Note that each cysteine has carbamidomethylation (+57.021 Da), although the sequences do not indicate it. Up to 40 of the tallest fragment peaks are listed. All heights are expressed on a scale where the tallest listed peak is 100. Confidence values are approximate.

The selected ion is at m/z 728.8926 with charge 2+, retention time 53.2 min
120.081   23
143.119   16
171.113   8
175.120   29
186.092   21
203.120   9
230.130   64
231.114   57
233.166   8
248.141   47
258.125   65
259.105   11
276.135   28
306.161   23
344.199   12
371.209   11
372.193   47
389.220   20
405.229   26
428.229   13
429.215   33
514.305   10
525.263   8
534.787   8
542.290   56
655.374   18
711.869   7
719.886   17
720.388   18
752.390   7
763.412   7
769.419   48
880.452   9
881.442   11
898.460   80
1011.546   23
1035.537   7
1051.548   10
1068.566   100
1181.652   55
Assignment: QFIGIENIHVMR (confidence 0.99)
Mods: none; Formula: C65H105N19O17S; Mass error: +3.4 ppm; Share of listed intensity explained: 81%; Backbone bonds with an ion: 10 of 11; Source protein: Phosphatidylinositol-3-phosphate phosphatase MTMR7 (MTMR7, Q9Y216); Residues: 269-280; Organism: Homo sapiens; Neutral mass: 1455.771 Da; Order taken from the database: Q1-F2
Peaks accounted for:
120.081 → Imm-F
143.119 → internal IG-CO
171.113 → internal IG
175.120 → y(1)
248.141 → a(2)
258.125 → b(2)-H2O
276.135 → b(2)
306.161 → y(2)
371.209 → b(3)-H2O
372.193 → b(3)-NH3
389.220 → b(3)
405.229 → y(3)
428.229 → b(4)-H2O
429.215 → b(4)-NH3
525.263 → y(4)-NH3
534.787 → y(9)^2
542.290 → y(4)
655.374 → y(5)
719.886 → precursor-H2O^2
720.388 → precursor-H2O^2+i
752.390 → y(6)-NH3
769.419 → y(6)
880.452 → y(7)-H2O
881.442 → y(7)-NH3
898.460 → y(7)
1011.546 → y(8)
1035.537 → b(9)-NH3
1051.548 → y(9)-NH3
1068.566 → y(9)
1181.652 → y(10)

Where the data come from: Organism of origin: Homo sapiens. Ion dissociation was performed by HCD.